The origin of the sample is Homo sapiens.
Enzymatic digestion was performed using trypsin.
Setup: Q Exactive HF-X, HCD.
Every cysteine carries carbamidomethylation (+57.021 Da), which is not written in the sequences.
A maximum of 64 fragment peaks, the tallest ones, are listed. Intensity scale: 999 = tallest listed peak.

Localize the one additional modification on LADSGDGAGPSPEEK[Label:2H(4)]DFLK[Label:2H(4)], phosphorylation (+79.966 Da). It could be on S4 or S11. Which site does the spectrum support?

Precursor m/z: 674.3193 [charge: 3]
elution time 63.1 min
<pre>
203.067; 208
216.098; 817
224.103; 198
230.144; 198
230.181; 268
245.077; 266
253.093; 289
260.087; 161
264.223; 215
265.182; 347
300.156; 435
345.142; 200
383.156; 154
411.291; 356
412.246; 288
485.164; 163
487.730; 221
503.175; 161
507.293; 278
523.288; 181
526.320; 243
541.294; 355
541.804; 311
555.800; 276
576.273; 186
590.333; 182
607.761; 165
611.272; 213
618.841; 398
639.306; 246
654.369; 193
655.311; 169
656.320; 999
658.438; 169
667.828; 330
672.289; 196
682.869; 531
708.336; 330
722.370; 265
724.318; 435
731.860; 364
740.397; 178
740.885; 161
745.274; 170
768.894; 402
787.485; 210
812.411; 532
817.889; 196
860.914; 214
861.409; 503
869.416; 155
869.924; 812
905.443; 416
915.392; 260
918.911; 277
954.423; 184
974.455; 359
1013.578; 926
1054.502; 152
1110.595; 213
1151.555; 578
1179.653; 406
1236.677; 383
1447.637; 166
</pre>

S11 is the site: LADSGDGAGPS[Phospho]PEEK[Label:2H(4)]DFLK[Label:2H(4)]. Ion(s) y11++ at 667.828, y13++ at 731.860 and y15++ at 817.889: match for S11, no match for S4.

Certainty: 0.99
Fragment annotation: int. DS at 203.067; int. DSG at 260.087; y2 at 264.223; b3 at 300.156; y3 at 411.291; y8++ at 507.293; y4 at 526.320; y9-H3PO4++ at 541.804; y10-H3PO4++ at 590.333; y11-H3PO4++ at 618.841; y5 at 658.438; y11++ at 667.828; y13-H3PO4++ at 682.869; y13++ at 731.860; y15-H3PO4++ at 768.894; y6 at 787.485; y16-H3PO4++ at 812.411; y15++ at 817.889; y16++ at 861.409; y17-H3PO4++ at 869.924; y18-H3PO4++ at 905.443; y17++ at 918.911; y18++ at 954.423; y8 at 1013.578; y10-H3PO4 at 1179.653; y11-H3PO4 at 1236.677